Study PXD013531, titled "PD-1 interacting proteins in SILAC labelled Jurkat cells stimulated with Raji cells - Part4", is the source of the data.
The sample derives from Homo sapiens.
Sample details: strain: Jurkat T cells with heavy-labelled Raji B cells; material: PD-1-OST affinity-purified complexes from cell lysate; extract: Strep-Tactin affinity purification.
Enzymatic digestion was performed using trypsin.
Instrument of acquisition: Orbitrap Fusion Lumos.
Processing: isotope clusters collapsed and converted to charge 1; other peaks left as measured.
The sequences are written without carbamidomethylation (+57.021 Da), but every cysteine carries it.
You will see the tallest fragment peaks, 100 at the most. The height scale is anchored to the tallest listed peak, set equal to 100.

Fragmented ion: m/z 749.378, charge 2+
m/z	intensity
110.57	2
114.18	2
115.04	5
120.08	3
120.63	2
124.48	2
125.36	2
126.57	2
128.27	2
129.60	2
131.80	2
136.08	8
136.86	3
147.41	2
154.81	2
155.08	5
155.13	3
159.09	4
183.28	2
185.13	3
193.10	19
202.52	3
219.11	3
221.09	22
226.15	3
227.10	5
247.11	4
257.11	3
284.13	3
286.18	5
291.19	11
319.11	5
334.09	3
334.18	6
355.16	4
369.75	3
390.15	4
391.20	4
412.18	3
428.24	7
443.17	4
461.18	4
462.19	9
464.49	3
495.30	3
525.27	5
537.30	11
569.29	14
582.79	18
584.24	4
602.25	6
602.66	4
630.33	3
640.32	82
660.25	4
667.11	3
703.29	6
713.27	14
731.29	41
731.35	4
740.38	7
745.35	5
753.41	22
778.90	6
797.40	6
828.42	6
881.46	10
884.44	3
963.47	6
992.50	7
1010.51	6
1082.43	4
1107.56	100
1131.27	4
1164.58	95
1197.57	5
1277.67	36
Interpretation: GYLGPEQLPDCLK[Label:13C(6)15N(2)] (confident)
PTMs: a heavy SILAC label on K13; Molecular formula: C60[13C]6H104N14[15N]2O21S; Calculated monoisotopic mass: 1496.7425 Da; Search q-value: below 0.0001; Source protein: Malate dehydrogenase, mitochondrial (MDH2, P40926); Species: Homo sapiens; Neutral mass: 1496.741 Da; Order not shown by the fragments: G1-Y2, P9-D10, C11-L12
Explained peaks: imm. Y = 136.08; internal GP = 155.08; y1 = 155.13; a2 = 193.10; b2 = 221.09; internal PE = 227.10; internal GPE = 284.13; b3 = 334.18; internal PEQ = 355.16; b4 = 391.20; internal GPEQ = 412.18; y3 = 428.24; y10^2 = 582.79; y11-H2O^2 = 630.33; y5 = 640.32; precursor-H2O^2 = 740.38; b7 = 745.35; y6 = 753.41; y7 = 881.46; y8-H2O = 992.50; y8 = 1010.51; y9 = 1107.56; y10 = 1164.58; y11 = 1277.67